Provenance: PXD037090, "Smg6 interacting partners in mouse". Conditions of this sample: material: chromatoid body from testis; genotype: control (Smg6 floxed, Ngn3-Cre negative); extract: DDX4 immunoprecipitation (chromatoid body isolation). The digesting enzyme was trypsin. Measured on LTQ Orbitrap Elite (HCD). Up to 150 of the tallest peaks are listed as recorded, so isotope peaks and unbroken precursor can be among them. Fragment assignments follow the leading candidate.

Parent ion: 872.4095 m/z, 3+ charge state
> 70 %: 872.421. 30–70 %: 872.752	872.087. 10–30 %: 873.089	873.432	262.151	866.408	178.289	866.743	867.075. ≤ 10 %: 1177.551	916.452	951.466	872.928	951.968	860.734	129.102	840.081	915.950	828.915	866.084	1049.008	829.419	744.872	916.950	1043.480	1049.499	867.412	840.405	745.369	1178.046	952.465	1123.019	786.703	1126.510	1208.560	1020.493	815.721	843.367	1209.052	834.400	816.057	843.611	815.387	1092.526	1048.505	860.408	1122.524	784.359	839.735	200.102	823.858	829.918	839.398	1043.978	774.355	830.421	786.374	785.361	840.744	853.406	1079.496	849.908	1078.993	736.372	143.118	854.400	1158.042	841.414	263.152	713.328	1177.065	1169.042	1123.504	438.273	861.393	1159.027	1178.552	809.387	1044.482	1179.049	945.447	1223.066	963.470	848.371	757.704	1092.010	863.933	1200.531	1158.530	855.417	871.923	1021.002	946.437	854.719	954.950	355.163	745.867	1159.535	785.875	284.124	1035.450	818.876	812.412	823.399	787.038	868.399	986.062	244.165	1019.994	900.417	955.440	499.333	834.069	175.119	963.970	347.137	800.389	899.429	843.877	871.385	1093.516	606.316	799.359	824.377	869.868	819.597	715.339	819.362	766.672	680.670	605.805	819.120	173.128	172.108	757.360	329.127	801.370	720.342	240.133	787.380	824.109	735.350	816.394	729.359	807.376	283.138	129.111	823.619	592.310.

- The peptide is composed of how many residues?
  Number of residues: 25.

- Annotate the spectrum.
  129.102 y1-H2O | 172.108 a2 | 200.102 b2 | 283.138 b3-H2O | 284.124 b3-NH3 | 355.163 b4-NH3 | 605.805 y11++ | 735.350 y14++ | 785.875 y15++ | 786.374 y15++ isotope | 812.412 y8-H2O | 849.908 y16++ | 866.408 parent-H2O+++ | 866.743 parent-H2O+++ isotope | 867.075 parent-H2O+++ 2nd isotope | 867.412 parent-H2O+++ 3rd isotope | 899.429 y17++ | 945.447 y9 | 954.950 y18-NH3++ | 963.470 y18++ | 963.970 y18++ isotope | 1043.480 y19++ | 1043.978 y19++ isotope | 1044.482 y19++ 2nd isotope | 1078.993 y20++ | 1079.496 y20++ isotope | 1122.524 y21++ | 1123.019 y21++ isotope | 1158.042 y22++ | 1208.560 y23++ | 1209.052 y23++ isotope

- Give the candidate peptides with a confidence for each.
  QATASAC(cam)QVQTGSDHKDTASHSSLK
Probability: 0.99

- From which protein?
  ARF GTPase-activating protein GIT2 (Git2, Q9JLQ2), residues 427 to 451.